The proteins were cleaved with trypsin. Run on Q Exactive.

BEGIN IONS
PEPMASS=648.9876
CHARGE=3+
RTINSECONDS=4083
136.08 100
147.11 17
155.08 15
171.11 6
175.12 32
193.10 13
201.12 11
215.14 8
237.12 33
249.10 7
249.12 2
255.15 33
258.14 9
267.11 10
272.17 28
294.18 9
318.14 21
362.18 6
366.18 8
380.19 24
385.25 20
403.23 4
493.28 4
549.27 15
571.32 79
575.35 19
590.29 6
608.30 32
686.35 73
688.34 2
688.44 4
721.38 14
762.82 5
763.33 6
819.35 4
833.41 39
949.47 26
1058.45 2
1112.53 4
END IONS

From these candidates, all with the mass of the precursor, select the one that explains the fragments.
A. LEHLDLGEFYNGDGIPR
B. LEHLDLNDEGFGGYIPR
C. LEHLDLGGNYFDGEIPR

Choice C, LEHLDLGGNYFDGEIPR.

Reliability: 99%
Marked peaks: 175.12 = y1 | 272.17 = y2 | 385.25 = y3 | 571.32 = y5 | 686.35 = y6 | 833.41 = y7 | 380.19 = b3 | 493.28 = b4 | 608.30 = b5 | 721.38 = b6 | 949.47 = b9 | 1112.53 = b10 | 255.15 = y2-NH3 | 362.18 = b3-H2O | 590.29 = b5-H2O | 215.14 = a2 | 171.11 = internal LG | 249.10 = internal EH-H2O | 267.11 = internal EH | 366.18 = internal HLD | 136.08 = imm Y